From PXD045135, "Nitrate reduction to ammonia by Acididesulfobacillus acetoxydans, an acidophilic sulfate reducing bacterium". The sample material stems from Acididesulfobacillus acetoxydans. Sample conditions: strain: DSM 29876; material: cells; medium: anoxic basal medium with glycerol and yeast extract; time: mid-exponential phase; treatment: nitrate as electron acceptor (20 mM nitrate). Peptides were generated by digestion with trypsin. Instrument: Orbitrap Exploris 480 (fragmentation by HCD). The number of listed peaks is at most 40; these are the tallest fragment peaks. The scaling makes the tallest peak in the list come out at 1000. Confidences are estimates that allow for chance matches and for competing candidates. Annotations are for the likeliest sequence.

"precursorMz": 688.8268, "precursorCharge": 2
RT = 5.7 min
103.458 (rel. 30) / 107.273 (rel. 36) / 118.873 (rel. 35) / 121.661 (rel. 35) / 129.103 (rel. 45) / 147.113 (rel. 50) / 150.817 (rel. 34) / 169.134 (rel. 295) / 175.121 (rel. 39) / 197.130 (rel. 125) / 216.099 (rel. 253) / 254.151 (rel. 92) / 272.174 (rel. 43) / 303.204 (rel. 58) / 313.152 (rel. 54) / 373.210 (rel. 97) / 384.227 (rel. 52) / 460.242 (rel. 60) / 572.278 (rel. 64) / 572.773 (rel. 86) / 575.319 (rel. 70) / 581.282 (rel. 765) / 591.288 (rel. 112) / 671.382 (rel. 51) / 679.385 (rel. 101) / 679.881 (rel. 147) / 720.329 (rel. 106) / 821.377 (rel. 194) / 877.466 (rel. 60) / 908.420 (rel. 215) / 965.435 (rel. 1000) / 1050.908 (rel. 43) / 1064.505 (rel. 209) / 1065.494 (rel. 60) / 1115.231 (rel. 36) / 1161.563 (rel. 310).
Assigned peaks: internal-PV-CO (169.134); y1 (175.121); internal-PV (197.130); b2 (216.099); internal-PVG (254.151); b3 (313.152); y11-H2O²⁺ (572.278); y11-NH3²⁺ (572.773); y11²⁺ (581.282); y5 (591.288); y6 (720.329); y7 (821.377); y8 (908.420); y9 (965.435); y10 (1064.505); y11 (1161.563)
Potential peptides:
#1 TNPVGSTESNSQR: 99%
Monoisotopic mass: 1375.6328 Da; Mass error: +4.5 ppm; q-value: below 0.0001; Protein's organism: Acididesulfobacillus acetoxydans; Order not fixed by the main ion series: T1-N2, S9-Q12